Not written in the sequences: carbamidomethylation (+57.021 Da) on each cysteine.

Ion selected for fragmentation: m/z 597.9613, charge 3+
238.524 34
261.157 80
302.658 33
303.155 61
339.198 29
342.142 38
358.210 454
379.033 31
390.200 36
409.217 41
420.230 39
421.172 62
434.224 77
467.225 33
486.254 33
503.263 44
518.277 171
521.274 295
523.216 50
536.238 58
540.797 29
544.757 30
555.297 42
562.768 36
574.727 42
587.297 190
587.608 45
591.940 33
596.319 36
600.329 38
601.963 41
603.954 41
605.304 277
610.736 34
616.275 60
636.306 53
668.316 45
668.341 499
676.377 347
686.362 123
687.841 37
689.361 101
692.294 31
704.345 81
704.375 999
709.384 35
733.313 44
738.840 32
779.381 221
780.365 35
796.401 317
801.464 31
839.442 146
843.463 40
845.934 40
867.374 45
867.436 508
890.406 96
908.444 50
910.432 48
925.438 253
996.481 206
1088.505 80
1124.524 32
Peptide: DRFVSVYEQFYPGGK
Match confidence: very strong
Modified residues: none; Elemental formula: C84H118N20O24; Theoretical neutral mass: 1790.8628 Da; Mass error: -0.4 ppm; Explained intensity: 77%; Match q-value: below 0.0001; Observed mass: 1790.862 Da
Annotation: y3+ 261.157, y4+ 358.210, y5+ 521.274, y6+ 668.341, y7+ 796.401, y8+ 925.438, y9+ 1088.505, y9++ 544.757, b4+ 518.277, b5+ 605.304, b5++ 303.155, b6+ 704.375, b7+ 867.436, b7++ 434.224, b8+ 996.481, b9+ 1124.524, b9++ 562.768, b10++ 636.306, y7-NH3+ 779.381, y9-NH3++ 536.238, b5-H2O+ 587.297, b6-H2O+ 686.362, a6+ 676.377, a7+ 839.442, int YEQ 421.172

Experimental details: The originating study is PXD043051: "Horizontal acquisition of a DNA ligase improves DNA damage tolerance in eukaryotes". The sample originates from Adineta vaga. Proteolytic enzyme: trypsin. Measurements were performed with timsTOF Pro as the instrument.